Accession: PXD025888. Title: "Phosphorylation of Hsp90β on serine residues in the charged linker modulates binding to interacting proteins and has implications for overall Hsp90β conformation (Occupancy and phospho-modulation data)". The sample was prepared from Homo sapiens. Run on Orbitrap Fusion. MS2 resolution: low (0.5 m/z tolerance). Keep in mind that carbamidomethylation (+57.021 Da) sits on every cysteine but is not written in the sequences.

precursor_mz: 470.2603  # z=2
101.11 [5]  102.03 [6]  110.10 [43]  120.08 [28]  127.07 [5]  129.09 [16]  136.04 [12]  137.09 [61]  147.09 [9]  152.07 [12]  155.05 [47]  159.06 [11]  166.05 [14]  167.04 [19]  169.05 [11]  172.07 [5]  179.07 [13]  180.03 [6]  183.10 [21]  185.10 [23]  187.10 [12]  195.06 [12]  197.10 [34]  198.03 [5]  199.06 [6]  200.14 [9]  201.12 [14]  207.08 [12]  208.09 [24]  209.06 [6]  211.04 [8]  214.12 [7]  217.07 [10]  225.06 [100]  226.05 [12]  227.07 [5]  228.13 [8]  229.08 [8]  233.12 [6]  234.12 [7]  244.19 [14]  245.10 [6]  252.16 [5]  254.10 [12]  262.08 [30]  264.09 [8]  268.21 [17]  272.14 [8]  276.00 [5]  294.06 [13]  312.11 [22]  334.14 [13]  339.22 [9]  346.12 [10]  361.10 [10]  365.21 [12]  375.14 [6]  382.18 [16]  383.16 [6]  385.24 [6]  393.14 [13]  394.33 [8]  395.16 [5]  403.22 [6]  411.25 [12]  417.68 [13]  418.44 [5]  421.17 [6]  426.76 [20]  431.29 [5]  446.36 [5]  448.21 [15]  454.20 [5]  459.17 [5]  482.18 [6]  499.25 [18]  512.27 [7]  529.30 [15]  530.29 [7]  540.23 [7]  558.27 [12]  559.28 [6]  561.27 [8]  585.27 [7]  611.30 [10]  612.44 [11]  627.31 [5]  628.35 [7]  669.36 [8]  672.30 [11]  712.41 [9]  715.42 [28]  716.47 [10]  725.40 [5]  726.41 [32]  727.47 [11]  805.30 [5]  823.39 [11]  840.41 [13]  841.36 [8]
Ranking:
1. SHSVFNIK(+8)	0.99
Modified residues: a heavy SILAC label on K8
Elemental formula: C36[13C]6H66N10[15N]2O12
Monoisotopic mass: 938.5065 Da
Error: -0.5 ppm
Matched intensity: 43%
Bond coverage: 7 of 7
Source protein: Kinesin-like protein KIF23 (KIF23, Q02241)
Residues: 301-308
Organism: Homo sapiens
Neutral mass: 938.506 Da
Order not shown by the fragments: none
Annotation: b2 (225.06) | y1-H2O (137.09) | y1 (155.05) | H immonium (110.10) | a2 (197.10) | F immonium (120.08) | y6 (715.42) | b3 (312.11) | y7 2+ (426.76) | y2 (268.21) | y3 (382.18) | y4 (529.30) | b3-H2O (294.06) | b4-H2O (393.14) | b4 (411.25) | b5 (558.27) | b2-H2O (207.08) | y3-NH3 (365.21) | b6 (672.30) | y6 iso1 (716.47) | y5-NH3 (611.30) | y4-NH3 (512.27) | y5 (628.35) | b5-H2O (540.23) | b5 iso1 (559.28)